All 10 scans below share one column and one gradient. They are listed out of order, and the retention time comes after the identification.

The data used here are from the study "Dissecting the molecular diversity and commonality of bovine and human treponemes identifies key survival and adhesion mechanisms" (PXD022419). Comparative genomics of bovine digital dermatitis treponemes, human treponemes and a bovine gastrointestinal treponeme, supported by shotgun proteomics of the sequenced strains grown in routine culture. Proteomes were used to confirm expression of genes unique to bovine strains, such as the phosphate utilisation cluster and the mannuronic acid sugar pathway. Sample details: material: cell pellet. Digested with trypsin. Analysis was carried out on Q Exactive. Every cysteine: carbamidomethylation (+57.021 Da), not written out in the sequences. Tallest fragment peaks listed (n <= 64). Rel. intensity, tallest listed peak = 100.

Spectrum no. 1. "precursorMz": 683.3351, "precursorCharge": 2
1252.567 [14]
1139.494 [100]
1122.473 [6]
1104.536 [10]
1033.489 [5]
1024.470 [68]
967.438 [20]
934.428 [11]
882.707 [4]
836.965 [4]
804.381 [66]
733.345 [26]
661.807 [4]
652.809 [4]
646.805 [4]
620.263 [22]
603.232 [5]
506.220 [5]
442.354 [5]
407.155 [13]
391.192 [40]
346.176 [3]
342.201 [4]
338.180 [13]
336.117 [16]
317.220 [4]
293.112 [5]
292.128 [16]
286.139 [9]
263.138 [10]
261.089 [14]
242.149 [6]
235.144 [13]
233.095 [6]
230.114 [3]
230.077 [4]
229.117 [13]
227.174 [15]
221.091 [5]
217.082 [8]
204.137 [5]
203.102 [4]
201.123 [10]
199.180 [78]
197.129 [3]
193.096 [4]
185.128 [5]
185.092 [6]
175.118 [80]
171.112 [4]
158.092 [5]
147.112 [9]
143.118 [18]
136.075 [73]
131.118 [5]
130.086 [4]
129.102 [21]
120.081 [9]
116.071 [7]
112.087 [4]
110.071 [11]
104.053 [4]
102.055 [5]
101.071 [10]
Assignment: ILDGYALNDTDR
Certainty: 99%
Interpreted peaks:
mz,ion
175.12,y1 +R
391.19,y3 +TD
506.22,y4 +D
620.26,y5 +N
733.35,y6 +L
804.38,y7 +A
967.44,y8 +Y
1024.47,y9 +G
1139.49,y10 +D
1252.57,y11 +L
227.17,b2 +IL
342.20,b3 +D
158.09,y1-NH3
603.23,y5-NH3
1122.47,y10-NH3
199.18,a2
185.13,internal-AL
193.10,internal-GY-CO
201.12,internal-LD-CO
217.08,internal-DT
221.09,internal-GY
229.12,internal-LD
230.08,internal-ND
286.14,internal-LDG
292.13,internal-GYA
336.12,internal-DGY
407.16,internal-DGYA
112.09,imm R-NH3
136.08,imm Y
RT (min): 49.0

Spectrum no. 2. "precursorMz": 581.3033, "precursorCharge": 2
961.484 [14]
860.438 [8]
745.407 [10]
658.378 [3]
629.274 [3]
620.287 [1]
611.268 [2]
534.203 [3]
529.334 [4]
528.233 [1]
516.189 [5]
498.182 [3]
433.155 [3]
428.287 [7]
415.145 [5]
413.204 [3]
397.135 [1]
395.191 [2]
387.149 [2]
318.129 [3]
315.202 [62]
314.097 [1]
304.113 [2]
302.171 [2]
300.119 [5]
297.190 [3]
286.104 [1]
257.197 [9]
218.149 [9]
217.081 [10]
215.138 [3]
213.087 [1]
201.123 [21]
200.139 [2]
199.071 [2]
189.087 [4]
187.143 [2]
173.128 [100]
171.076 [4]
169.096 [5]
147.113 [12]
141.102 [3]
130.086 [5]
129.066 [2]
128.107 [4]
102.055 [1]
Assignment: SLTDSETLPAK
Certainty: 99%
Interpreted peaks:
mz,ion
147.11,y1 +K
218.15,y2 +A
315.20,y3 +P
428.29,y4 +L
529.33,y5 +T
658.38,y6 +E
745.41,y7 +S
860.44,y8 +D
961.48,y9 +T
201.12,b2 +SL
302.17,b3 +T
130.09,y1-NH3
200.14,y2-H2O
297.19,y3-H2O
173.13,a2
141.10,internal-PA-CO
169.10,internal-PA
187.14,internal-LT-CO
189.09,internal-TD-CO
199.07,internal-TD-H2O
215.14,internal-LT
217.08,internal-TD
286.10,internal-TDS-H2O
300.12,internal-SET-H2O
304.11,internal-TDS
318.13,internal-SET
433.16,internal-TDSE
102.06,imm E
RT (min): 36.4

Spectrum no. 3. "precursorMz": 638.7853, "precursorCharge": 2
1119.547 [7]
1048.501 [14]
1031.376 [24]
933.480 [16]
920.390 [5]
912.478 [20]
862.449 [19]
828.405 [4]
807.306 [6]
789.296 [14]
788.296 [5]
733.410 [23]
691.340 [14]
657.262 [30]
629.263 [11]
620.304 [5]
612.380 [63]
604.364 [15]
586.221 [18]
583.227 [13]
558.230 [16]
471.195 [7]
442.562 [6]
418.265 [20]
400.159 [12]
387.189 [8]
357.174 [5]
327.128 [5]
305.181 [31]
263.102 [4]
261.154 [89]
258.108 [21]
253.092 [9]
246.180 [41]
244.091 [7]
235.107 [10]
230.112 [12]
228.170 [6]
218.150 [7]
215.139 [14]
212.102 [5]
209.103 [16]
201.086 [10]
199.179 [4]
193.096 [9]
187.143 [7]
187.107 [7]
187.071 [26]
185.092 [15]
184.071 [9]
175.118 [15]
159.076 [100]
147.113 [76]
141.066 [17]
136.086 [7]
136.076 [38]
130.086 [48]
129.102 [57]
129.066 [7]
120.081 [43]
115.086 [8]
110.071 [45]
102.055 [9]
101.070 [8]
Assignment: ADFDHAMQDVK
Certainty: 99%
Interpreted peaks:
mz,ion
147.11,y1 +K
246.18,y2 +V
620.30,y5 +MQD
691.34,y6 +A
828.41,y7 +H
187.07,b2 +AD
586.22,b5 +FDH
657.26,b6 +A
788.30,b7 +M
1031.38,b9 +QD
129.10,y1-H2O
130.09,y1-NH3
228.17,y2-H2O
159.08,a2
558.23,a5
629.26,a6
400.16,internal-FDH
471.20,internal-FDHA
101.07,imm Q
110.07,imm H
120.08,imm F
Looks chimeric with: SAADAEESVISAK [z=2] - y2 218.15, b3 230.11, y3 305.18, y4 418.27, y6 604.36, y7 733.41, y8 862.45, y9 933.48, y11 1119.55
RT (min): 37.6

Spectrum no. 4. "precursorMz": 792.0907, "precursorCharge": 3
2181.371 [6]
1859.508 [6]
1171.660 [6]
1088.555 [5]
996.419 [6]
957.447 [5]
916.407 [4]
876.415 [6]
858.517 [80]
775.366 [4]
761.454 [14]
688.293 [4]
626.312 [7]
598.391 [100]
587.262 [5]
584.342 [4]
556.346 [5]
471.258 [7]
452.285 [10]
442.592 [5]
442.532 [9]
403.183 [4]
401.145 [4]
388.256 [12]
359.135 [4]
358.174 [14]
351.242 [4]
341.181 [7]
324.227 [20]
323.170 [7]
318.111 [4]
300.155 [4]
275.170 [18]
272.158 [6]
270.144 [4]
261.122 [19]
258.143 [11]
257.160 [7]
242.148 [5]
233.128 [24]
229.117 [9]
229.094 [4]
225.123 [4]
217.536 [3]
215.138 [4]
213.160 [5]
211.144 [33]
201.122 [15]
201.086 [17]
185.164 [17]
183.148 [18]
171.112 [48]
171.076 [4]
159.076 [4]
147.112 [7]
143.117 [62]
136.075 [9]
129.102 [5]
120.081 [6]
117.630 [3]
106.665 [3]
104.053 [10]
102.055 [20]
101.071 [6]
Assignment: AVTSVDAMTVEVAEIPYPLLQK
Certainty: 99%
Interpreted peaks:
mz,ion
147.11,y1 +K
275.17,y2 +Q
388.26,y3 +L
598.39,y5 +PL
761.45,y6 +Y
858.52,y7 +P
1171.66,y10 +AEI
171.11,b2 +AV
272.16,b3 +T
775.37,b8
876.42,b9 +T
129.10,y1-H2O
257.16,y2-H2O
258.14,y2-NH3
341.18,b4-H2O
626.31,b7-H2O
143.12,a2
183.15,internal-IP-CO
201.09,internal-AE
201.12,internal-VT
211.14,internal-IP
229.12,internal-VE
233.13,internal-PY-CO
242.15,internal-LQ
261.12,internal-PY
300.16,internal-EVA
318.11,internal-DAM
324.23,internal-PLL
358.17,internal-PYP
403.18,internal-TSVD
452.29,internal-PLLQ
471.26,internal-IPYP
584.34,internal-PYPLL
101.07,imm Q
102.06,imm E
104.05,imm M
136.08,imm Y
RT (min): 77.5

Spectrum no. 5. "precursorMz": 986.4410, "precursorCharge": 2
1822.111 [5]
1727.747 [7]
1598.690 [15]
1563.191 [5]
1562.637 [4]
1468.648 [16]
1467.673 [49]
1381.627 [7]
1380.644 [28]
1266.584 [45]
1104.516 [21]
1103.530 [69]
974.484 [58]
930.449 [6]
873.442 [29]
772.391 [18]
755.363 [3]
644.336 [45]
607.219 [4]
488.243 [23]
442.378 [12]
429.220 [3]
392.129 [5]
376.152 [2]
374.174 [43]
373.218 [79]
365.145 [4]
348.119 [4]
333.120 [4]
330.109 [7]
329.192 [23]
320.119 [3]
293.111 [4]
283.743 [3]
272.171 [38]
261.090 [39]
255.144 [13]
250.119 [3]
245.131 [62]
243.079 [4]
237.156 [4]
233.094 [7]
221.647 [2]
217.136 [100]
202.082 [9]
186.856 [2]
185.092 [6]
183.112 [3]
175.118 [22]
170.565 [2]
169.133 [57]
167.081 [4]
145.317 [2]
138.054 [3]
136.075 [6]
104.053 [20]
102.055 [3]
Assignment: IMEMSNYETTQGVDTPR
Certainty: 99%
Interpreted peaks:
mz,ion
175.12,y1 +R
272.17,y2 +P
373.22,y3 +T
488.24,y4 +D
644.34,y6 +GV
772.39,y7 +Q
873.44,y8 +T
974.48,y9 +T
1103.53,y10 +E
1266.58,y11 +Y
1380.64,y12 +N
1467.67,y13 +S
1598.69,y14 +M
1727.75,y15 +E
245.13,b2 +IM
374.17,b3 +E
255.14,y2-NH3
755.36,y7-NH3
217.14,a2
202.08,internal-SN
233.09,internal-ME-CO
243.08,internal-ME-H2O
261.09,internal-ME
293.11,internal-YE
330.11,internal-EMS-H2O
333.12,internal-MSN
348.12,internal-EMS
365.15,internal-SNY
392.13,internal-MEM
102.06,imm E
104.05,imm M
136.08,imm Y
RT (min): 47.9

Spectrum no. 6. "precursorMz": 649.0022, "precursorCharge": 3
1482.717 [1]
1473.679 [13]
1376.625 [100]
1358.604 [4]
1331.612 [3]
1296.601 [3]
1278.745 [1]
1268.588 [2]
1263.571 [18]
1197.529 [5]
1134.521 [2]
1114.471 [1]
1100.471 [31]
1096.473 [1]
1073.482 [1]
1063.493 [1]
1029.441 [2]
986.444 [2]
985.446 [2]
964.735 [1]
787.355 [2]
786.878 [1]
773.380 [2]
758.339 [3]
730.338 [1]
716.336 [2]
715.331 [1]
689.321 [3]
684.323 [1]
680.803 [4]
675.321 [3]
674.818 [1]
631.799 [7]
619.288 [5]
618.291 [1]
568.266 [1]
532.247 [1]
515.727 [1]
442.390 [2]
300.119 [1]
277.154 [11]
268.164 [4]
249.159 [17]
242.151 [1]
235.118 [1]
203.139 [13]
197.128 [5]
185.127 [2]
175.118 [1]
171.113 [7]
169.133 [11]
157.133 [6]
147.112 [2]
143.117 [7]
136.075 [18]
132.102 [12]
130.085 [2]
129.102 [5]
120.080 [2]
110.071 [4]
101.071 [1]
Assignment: IYAGSEHPHAAQNPVAVAL
Certainty: 99%
Interpreted peaks:
mz,ion
132.10,y1 +L
203.14,y2 +A
277.15,b2 +IY
758.34,b7
1063.49,b10 +PHA
532.25,b10++
1134.52,b11 +A
631.80,b12++ +Q
1376.63,b13 +N
1473.68,b14 +P
786.88,b15++ +V
185.13,y2-H2O
1358.60,b13-H2O
249.16,a2
143.12,internal-VA-CO
169.13,internal-PV-CO
171.11,internal-VA
197.13,internal-PV
235.12,internal-HP
242.15,internal-AVA
268.16,internal-PVA
619.29,internal-PHAAQN
101.07,imm Q
110.07,imm H
136.08,imm Y
RT (min): 44.9

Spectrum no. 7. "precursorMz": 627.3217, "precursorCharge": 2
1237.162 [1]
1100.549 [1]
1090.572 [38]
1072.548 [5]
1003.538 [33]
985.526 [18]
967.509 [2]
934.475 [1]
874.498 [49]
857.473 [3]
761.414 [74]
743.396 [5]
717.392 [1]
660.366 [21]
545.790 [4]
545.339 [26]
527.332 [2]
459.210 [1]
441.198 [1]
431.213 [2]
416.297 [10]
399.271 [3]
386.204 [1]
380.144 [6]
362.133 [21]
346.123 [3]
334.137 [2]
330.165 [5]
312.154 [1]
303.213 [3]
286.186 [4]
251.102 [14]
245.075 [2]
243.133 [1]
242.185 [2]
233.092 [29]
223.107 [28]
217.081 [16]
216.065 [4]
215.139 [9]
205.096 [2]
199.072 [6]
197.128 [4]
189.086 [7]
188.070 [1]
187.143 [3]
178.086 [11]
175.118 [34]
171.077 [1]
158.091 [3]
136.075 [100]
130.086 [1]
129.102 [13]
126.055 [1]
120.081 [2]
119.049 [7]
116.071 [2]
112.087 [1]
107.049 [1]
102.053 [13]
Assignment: YSELTDELKR
Certainty: 99%
Interpreted peaks:
mz,ion
175.12,y1 +R
303.21,y2 +K
416.30,y3 +L
545.34,y4 +E
660.37,y5 +D
761.41,y6 +T
874.50,y7 +L
1003.54,y8 +E
1090.57,y9 +S
545.79,y9++
251.10,b2 +YS
380.14,b3 +E
158.09,y1-NH3
286.19,y2-NH3
399.27,y3-NH3
527.33,y4-H2O
743.40,y6-H2O
857.47,y7-NH3
985.53,y8-H2O
233.09,b2-H2O
362.13,b3-H2O
223.11,a2
187.14,internal-LT-CO
189.09,internal-SE-CO
197.13,internal-LT-H2O
199.07,internal-SE-H2O
215.14,internal-LT
217.08,internal-SE
242.19,internal-LK
243.13,internal-EL
245.08,internal-DE
312.15,internal-SEL-H2O
330.17,internal-SEL
346.12,internal-TDE
431.21,internal-SELT
459.21,internal-ELTD
102.05,imm E
112.09,imm R-NH3
136.08,imm Y
RT (min): 38.0

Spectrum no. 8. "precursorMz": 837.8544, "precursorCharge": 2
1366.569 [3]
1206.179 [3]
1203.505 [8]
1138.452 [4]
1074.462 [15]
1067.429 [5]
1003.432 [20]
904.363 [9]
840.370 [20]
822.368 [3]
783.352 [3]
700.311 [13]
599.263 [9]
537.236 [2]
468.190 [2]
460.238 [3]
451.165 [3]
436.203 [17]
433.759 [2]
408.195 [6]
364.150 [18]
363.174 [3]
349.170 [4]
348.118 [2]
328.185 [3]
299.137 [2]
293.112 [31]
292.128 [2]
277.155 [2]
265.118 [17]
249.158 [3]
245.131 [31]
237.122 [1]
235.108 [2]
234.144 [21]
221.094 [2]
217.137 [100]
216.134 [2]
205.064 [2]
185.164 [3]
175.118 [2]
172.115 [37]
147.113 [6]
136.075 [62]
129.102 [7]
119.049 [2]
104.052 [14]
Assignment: MIYEAYGM[Oxidation]TYSDSK
Certainty: 99%
Interpreted peaks:
mz,ion
147.11,y1 +K
234.14,y2 +S
349.17,y3 +D
436.20,y4 +S
599.26,y5 +Y
700.31,y6 +T
904.36,y8 +GM[Oxidation]
1067.43,y9 +Y
245.13,b2 +MI
408.20,b3 +Y
537.24,b4 +E
129.10,y1-H2O
216.13,y2-H2O
783.35,y7-CH4SO
840.37,y8-CH4SO
1003.43,y9-CH4SO
1074.46,y10-CH4SO
1203.51,y11-CH4SO
1366.57,y12-CH4SO
217.14,a2
205.06,internal-GM[Oxidation]
235.11,internal-AY
237.12,internal-TY-CO
249.16,internal-IY-CO
265.12,internal-TY
277.16,internal-IY
292.13,internal-AYG
293.11,internal-YE
364.15,internal-YEA
104.05,imm M
136.08,imm Y
RT (min): 45.9

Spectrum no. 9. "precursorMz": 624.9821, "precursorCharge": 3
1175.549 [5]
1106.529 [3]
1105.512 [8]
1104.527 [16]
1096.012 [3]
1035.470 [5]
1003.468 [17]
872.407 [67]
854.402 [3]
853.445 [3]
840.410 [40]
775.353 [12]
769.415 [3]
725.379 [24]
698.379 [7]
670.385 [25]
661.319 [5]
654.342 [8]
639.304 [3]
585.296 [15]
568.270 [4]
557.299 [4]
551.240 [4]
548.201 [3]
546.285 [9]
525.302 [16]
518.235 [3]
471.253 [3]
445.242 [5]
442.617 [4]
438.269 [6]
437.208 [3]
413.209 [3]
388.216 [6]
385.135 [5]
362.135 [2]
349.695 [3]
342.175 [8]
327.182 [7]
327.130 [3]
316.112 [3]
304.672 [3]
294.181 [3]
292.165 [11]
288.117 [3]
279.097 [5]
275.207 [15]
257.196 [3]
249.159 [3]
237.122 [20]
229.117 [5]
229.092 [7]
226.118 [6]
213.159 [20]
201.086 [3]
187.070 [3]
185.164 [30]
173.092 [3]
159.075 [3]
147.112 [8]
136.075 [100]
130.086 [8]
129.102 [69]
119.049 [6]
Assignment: IDKNNLATYDAESYKK
Certainty: 99%
Interpreted peaks:
mz,ion
147.11,y1 +K
275.21,y2 +K
438.27,y3 +Y
525.30,y4 +S
654.34,y5 +E
725.38,y6 +A
840.41,y7 +D
1003.47,y8 +Y
1175.55,y10 +AT
229.12,b2 +ID
471.25,b4 +KN
585.30,b5 +N
698.38,b6 +L
349.70,b6++
769.42,b7 +A
129.10,y1-H2O
130.09,y1-NH3
257.20,y2-H2O
568.27,b5-NH3
853.45,b8-NH3
557.30,a5
670.39,a6
159.08,internal-DA-CO
173.09,internal-AT
187.07,internal-DA
201.09,internal-AE
229.09,internal-NN
279.10,internal-YD
288.12,internal-AES
292.17,internal-YK
316.11,internal-DAE
342.18,internal-NNL
413.21,internal-NNLA
136.08,imm Y
Looks chimeric with: VLYPNDTGPSGK [z=2] - b2 213.16, y4 388.22, y5 445.24, y6 546.29, y8 775.35, y9 872.41, y10 1035.47
RT (min): 33.6

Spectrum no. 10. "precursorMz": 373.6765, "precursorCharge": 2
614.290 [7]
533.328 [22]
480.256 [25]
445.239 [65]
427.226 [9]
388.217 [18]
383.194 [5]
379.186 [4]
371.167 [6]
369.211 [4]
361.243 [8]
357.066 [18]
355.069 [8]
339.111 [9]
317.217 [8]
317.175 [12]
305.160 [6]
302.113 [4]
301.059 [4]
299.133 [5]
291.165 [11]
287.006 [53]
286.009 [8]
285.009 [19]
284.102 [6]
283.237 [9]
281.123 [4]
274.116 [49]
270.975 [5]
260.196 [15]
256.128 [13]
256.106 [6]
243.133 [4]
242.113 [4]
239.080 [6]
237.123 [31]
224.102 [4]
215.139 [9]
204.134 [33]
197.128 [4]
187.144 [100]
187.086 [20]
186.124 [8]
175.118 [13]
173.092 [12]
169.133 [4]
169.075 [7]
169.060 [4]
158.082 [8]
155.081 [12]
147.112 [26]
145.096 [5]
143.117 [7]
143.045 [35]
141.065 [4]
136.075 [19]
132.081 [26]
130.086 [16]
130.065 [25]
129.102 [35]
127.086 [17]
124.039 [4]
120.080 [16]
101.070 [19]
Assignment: DWGPSGK
Certainty: 99%
Interpreted peaks:
mz,ion
147.11,y1 +K
204.13,y2 +G
291.17,y3 +S
388.22,y4 +P
445.24,y5 +G
302.11,b2 +DW
129.10,y1-H2O
130.09,y1-NH3
186.12,y2-H2O
427.23,y5-H2O
614.29,y6-NH3
284.10,b2-H2O
274.12,a2
224.10,internal-GPS-H2O
242.11,internal-GPS
299.13,internal-GPSG
RT (min): 30.6